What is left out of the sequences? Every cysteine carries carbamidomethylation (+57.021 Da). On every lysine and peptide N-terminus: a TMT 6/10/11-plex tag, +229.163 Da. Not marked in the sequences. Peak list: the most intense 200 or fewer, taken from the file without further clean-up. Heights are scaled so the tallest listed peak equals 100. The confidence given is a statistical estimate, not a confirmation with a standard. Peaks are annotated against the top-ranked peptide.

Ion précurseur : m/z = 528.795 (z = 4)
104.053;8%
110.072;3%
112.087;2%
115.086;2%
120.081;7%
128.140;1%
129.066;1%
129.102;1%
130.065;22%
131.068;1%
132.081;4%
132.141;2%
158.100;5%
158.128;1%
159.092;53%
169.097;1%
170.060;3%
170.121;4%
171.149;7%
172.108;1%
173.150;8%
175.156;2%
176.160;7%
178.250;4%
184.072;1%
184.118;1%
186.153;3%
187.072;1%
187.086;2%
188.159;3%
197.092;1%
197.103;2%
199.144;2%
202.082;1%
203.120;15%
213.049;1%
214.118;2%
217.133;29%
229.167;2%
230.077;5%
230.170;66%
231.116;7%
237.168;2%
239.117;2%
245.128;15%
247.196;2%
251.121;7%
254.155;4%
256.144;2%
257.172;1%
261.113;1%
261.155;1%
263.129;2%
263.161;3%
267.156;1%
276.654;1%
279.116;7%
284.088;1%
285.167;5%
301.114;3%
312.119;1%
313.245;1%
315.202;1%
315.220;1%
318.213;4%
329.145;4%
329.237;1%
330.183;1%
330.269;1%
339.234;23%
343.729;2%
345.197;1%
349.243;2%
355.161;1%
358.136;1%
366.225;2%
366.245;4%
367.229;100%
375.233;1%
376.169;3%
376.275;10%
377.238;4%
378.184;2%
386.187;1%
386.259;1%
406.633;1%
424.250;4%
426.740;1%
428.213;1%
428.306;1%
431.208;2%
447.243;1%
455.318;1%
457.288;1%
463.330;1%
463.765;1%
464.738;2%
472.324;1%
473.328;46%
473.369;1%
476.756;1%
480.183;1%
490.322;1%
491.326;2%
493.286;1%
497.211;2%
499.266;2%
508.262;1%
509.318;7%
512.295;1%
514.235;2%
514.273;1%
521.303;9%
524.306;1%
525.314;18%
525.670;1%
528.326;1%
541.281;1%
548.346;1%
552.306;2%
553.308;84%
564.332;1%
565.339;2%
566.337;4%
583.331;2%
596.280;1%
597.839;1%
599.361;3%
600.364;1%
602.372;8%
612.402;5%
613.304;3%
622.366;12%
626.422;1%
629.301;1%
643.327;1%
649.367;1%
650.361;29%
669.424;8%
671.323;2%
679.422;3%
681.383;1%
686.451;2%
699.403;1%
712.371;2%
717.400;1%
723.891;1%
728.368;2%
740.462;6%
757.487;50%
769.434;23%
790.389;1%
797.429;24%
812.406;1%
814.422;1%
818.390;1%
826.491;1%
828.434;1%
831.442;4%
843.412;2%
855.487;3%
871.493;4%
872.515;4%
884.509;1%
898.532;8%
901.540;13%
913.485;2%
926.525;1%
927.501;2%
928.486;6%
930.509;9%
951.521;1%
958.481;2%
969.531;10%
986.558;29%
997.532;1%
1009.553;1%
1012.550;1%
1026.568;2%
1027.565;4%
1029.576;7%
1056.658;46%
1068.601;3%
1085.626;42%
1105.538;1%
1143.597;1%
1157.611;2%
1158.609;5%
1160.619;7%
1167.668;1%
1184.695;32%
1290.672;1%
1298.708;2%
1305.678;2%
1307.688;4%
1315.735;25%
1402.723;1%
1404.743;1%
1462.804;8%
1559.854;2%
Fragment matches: 376.275 [y1] | 473.328 [y2] | 237.168 [y2++] | 315.220 [y3++] | 686.451 [y4] | 343.729 [y4++] | 757.487 [y5] | 872.515 [y6] | 986.558 [y7] | 1085.626 [y8] | 1184.695 [y9] | 1315.735 [y10] | 1462.804 [y11] | 1559.854 [y12] | 367.229 [b1] | 184.118 [b1++] | 553.308 [b2] | 650.361 [b3] | 797.429 [b4] | 464.738 [b5++] | 514.273 [b6++] | 455.318 [y2-H2O] | 612.402 [y3-NH3] | 669.424 [y4-NH3] | 740.462 [y5-NH3] | 855.487 [y6-NH3] | 969.531 [y7-NH3] | 1068.601 [y8-NH3] | 1167.668 [y9-NH3] | 1298.708 [y10-NH3] | 649.367 [y10-H2O++] | 339.234 [a1] | 525.314 [a2] | 622.366 [a3] | 769.434 [a4] | 129.066 [int AG] | 171.149 [int VV-CO] | 187.072 [int DA] | 199.144 [int VV] | 202.082 [int ND-CO] | 203.120 [int MV-CO] | 214.118 [int VN] | 217.133 [int PF-CO] | 230.077 [int ND] | 231.116 [int MV] | 245.128 [int PF] | 251.121 [int FM-CO] | 279.116 [int FM] | 285.167 [int AGR] | 301.114 [int NDA] | 329.145 [int VND] | 330.183 [int MVV] | 358.136 [int NDAG] | 376.169 [int PFM] | 378.184 [int FMV] | 428.213 [int VVND] | 431.208 [int WPF] | 104.053 [M immonium] | 110.072 [H immonium] | 112.087 [R-NH3 immonium] | 120.081 [F immonium] | 159.092 [W immonium] | 230.170 [cleaved tag] | 128.140 [reporter]
Interpretation: HWPFMVVNDAGRPK (confidence 99%)
Calculated mass: 2111.1504 Da | Cleavages seen: 13 of 13 | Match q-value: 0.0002 | Protein: Heat shock cognate 71 kDa protein (HSPA8, P11142) | Species: Homo sapiens | Residues whose order the peaks leave open: none

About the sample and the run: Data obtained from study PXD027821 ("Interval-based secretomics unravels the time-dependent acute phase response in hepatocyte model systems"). Biological source: Homo sapiens. The study measures time-resolved protein secretion of the hepatocyte cell lines HepG2 and HepaRG after acute-phase stimulation with IL1b or IL6, using short serum-free collection windows over several days. It also tests ADAM and matrix metalloprotease inhibitors, such as TAPI-0, for their effect on cell surface shedding. Samples were multiplexed with TMT labels. The sample: material: secretome (cell culture supernatant). Protease used: trypsin. Source instrument: Q Exactive.